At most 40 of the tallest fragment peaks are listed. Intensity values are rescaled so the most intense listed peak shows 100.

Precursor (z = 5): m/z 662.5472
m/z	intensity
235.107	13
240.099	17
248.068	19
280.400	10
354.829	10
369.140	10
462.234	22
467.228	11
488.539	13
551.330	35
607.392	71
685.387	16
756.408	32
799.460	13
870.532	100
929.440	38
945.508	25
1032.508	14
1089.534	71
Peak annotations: b2-NH3 240.099, b3-NH3 369.140, internal KFGE 462.234, b4-H2O 467.228, y14 2+ 799.460, y8 870.532, b8-NH3 929.440, y16 2+ 945.508
Putative peptide: QQEVKFGEILSC[Carbamidomethyl]YEEVNEKKPSVIDIVK
Confidence: tentative
Measured neutral mass: 3307.700 Da

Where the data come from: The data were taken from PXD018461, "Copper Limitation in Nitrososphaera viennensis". The sample was sourced from Nitrososphaera viennensis EN76. The sample: strain: EN76; material: cells; treatment: copper limitation (TETA chelator); time: 13 days; extract: TRIzol protein extract. Proteins were digested with trypsin. Which instrument? Q Exactive Plus. Fragment peaks have been charge-reduced to 1+ wherever their charge could be determined.